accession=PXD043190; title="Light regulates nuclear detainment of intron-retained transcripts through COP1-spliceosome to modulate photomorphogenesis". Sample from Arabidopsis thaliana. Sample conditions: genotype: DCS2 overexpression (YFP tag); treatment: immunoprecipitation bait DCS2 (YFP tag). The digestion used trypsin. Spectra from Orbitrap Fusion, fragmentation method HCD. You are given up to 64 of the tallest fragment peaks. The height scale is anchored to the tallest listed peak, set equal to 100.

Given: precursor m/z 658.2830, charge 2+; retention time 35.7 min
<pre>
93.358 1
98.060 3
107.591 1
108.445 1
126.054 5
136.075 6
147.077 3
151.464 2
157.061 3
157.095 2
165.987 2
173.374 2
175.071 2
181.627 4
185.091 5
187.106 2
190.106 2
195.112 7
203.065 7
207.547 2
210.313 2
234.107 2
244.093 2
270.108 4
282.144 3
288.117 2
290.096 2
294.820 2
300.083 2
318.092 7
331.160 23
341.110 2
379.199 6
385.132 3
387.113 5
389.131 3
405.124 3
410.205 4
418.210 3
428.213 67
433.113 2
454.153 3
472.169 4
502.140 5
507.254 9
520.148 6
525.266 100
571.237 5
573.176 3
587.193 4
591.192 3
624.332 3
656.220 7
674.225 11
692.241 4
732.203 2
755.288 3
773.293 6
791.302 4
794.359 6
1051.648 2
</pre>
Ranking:
  SDSDDATVPPPSGA (confidence 0.99)
Modified residues: none
Formula: C53H82N14O25
Precursor mass error: -4.6 ppm
Explained intensity: 78%
Bond coverage: 11 of 13
Protein match: At3g63160 (OEP6, Q9M1X3)
Position in protein: 56-69
Species: Arabidopsis thaliana
Annotation:
147.077 y2
157.095 internal PS-CO
175.071 a2
185.091 internal PS
195.112 internal PP
203.065 b2
234.107 y3
270.108 internal DAT-H2O
282.144 internal PPS
288.117 internal DAT
290.096 b3
300.083 internal DSD-H2O
318.092 internal DSD
331.160 y4
379.199 internal PPPS
387.113 b4-H2O
389.131 internal SDDA
405.124 b4
410.205 y5-H2O
428.213 y5
502.140 b5-H2O
507.254 y6-H2O
520.148 b5
525.266 y6
573.176 b6-H2O
591.192 b6
624.332 y7
674.225 b7-H2O
692.241 b7
773.293 b8-H2O
791.302 b8